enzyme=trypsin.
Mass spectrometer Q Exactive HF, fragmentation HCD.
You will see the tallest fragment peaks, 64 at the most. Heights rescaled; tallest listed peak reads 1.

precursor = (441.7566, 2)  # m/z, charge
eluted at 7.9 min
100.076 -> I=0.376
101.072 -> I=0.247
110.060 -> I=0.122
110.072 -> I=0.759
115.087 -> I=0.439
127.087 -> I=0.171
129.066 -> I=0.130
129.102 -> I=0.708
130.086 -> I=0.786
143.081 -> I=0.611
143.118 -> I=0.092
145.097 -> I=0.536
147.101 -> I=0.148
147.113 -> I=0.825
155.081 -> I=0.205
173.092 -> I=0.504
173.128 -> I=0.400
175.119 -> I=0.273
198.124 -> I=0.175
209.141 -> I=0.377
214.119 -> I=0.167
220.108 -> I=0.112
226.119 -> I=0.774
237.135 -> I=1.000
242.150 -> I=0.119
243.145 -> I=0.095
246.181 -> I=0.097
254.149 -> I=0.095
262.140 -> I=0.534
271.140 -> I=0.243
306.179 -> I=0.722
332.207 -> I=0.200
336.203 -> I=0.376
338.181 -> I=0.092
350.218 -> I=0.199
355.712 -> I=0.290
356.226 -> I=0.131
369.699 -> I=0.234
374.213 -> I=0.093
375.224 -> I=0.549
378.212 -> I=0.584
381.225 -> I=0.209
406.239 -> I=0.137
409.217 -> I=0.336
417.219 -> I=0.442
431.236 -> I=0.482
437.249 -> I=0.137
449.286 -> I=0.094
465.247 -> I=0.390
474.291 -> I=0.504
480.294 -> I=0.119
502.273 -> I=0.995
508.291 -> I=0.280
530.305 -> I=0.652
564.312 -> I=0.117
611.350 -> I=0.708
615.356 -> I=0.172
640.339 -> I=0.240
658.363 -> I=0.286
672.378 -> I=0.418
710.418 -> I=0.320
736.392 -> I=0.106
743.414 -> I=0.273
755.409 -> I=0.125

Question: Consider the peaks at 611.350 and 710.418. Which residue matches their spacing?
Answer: The residue matching the gap of 99.068 is valine (V), residue mass 99.068.

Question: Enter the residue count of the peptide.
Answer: Peptide length = 8 residues.

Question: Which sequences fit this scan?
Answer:
1. ATVHVIDK | 0.99

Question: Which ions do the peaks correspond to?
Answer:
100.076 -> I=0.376 [none]
101.072 -> I=0.247 [none]
110.060 -> I=0.122 [none]
110.072 -> I=0.759 [H immonium]
115.087 -> I=0.439 [none]
127.087 -> I=0.171 [none]
129.066 -> I=0.130 [none]
129.102 -> I=0.708 [y1-H2O]
130.086 -> I=0.786 [y1-NH3]
143.081 -> I=0.611 [none]
143.118 -> I=0.092 [none]
145.097 -> I=0.536 [a2]
147.101 -> I=0.148 [none]
147.113 -> I=0.825 [y1]
155.081 -> I=0.205 [b2-H2O]
173.092 -> I=0.504 [b2]
173.128 -> I=0.400 [none]
175.119 -> I=0.273 [none]
198.124 -> I=0.175 [none]
209.141 -> I=0.377 [none]
214.119 -> I=0.167 [none]
220.108 -> I=0.112 [none]
226.119 -> I=0.774 [none]
237.135 -> I=1.000 [none]
242.150 -> I=0.119 [none]
243.145 -> I=0.095 [none]
246.181 -> I=0.097 [none]
254.149 -> I=0.095 [b3-H2O]
262.140 -> I=0.534 [y2]
271.140 -> I=0.243 [none]
306.179 -> I=0.722 [y5++]
332.207 -> I=0.200 [none]
336.203 -> I=0.376 [int. VHV]
338.181 -> I=0.092 [int. TVH]
350.218 -> I=0.199 [int. HVI]
355.712 -> I=0.290 [y6++]
356.226 -> I=0.131 [none]
369.699 -> I=0.234 [none]
374.213 -> I=0.093 [none]
375.224 -> I=0.549 [y3]
378.212 -> I=0.584 [none]
381.225 -> I=0.209 [a4]
406.239 -> I=0.137 [y7++]
409.217 -> I=0.336 [b4]
417.219 -> I=0.442 [none]
431.236 -> I=0.482 [none]
437.249 -> I=0.137 [int. TVHV]
449.286 -> I=0.094 [int. VHVI]
465.247 -> I=0.390 [int. HVID]
474.291 -> I=0.504 [y4]
480.294 -> I=0.119 [a5]
502.273 -> I=0.995 [none]
508.291 -> I=0.280 [b5]
530.305 -> I=0.652 [none]
564.312 -> I=0.117 [none]
611.350 -> I=0.708 [y5]
615.356 -> I=0.172 [none]
640.339 -> I=0.240 [none]
658.363 -> I=0.286 [none]
672.378 -> I=0.418 [none]
710.418 -> I=0.320 [y6]
736.392 -> I=0.106 [b7]
743.414 -> I=0.273 [none]
755.409 -> I=0.125 [none]

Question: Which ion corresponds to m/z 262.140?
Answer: Identity of m/z 262.140: y2 - the last 2 residues (DK), charge 1+.